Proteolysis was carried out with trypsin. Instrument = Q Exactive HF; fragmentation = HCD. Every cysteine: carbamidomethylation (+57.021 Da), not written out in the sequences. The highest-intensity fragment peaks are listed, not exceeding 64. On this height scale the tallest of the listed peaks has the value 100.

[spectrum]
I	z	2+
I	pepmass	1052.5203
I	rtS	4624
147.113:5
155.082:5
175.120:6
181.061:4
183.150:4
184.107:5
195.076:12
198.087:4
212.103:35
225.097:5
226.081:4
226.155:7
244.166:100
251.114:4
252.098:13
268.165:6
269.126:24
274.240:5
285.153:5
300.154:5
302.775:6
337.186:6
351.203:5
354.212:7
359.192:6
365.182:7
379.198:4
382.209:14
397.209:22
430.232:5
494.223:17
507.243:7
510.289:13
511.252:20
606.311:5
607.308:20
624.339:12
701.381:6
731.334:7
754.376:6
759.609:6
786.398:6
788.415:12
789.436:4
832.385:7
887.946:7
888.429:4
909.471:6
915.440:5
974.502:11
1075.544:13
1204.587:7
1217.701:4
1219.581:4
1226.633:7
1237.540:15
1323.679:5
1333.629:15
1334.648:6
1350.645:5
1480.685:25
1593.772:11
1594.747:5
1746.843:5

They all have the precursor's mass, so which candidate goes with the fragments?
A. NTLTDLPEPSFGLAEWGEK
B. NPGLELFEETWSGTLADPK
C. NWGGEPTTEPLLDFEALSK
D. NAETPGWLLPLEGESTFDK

Answer: B
b and y ions matched: 3 for A, 17 for B, 1 for C and 2 for D.

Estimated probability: 0.99
Explained peaks: {"147.113": "y1", "155.082": "int(PG)", "184.107": "a2", "195.076": "b2-NH3", "212.103": "b2", "226.155": "y2-H2O", "244.166": "y2", "251.114": "b3-H2O", "252.098": "b3-NH3", "268.165": "int(PGL)", "269.126": "b3", "300.154": "int(GLE)", "354.212": "a4", "359.192": "y3", "365.182": "b4-NH3", "382.209": "b4", "397.209": "int(PGLE)", "430.232": "y4", "494.223": "b5-NH3", "510.289": "int(PGLEL)", "511.252": "b5", "607.308": "b6-NH3", "624.339": "b6", "701.381": "y7", "754.376": "b7-NH3", "788.415": "y8", "974.502": "y9", "1075.544": "y10", "1204.587": "y11", "1333.629": "y12", "1480.685": "y13", "1593.772": "y14"}